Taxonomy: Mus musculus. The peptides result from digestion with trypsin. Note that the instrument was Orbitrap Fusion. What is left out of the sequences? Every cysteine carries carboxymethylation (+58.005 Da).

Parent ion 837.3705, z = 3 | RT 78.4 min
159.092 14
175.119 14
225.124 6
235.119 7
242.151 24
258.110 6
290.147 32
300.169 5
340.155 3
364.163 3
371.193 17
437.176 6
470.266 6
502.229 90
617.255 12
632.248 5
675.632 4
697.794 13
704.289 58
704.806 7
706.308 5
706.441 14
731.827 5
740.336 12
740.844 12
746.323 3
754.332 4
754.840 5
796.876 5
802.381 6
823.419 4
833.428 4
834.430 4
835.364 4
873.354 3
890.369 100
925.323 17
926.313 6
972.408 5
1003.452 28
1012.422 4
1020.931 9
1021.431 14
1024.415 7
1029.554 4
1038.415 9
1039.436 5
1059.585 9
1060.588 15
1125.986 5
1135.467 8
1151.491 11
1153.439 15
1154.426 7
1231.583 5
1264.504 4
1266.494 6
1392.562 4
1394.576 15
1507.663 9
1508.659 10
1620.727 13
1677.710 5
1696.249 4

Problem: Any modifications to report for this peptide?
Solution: No, nothing to report.

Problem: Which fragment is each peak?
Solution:
175.119 → y1 +R
290.147 → y2 +D
502.229 → y4 +PD
617.255 → y5 +D
704.289 → y6 +S
890.369 → y7 +W
1003.452 → y8 +L
1677.710 → y14
972.408 → y16^2+ +HE
1020.931 → y17^2+ +P
242.151 → b2 +LQ
371.193 → b3 +E
470.266 → b4 +V
833.428 → b7 +PHE
1394.576 → b12
697.794 → b12^2+
1507.663 → b13 +L
754.332 → b13^2+
437.176 → y7-17^2+
1012.422 → y17-17^2+
1125.986 → y19-18^2+
225.124 → b2-17
235.119 → int(PH)
258.110 → int(QE)
300.169 → int(LW)
364.163 → int(PHE)
159.092 → immonium W
754.840 → b13^2+ 13C
834.430 → b7 13C
1021.431 → y17^2+ 13C
1508.659 → b13 13C

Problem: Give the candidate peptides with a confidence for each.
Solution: LQEVPHEGPMCDLLWSDPDDR (very strong)

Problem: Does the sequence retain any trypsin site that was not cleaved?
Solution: The peptide contains none.

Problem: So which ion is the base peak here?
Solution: The ion y7 gives the peak at m/z 890.369; it corresponds to the last 7 residues (WSDPDDR), charge 1+.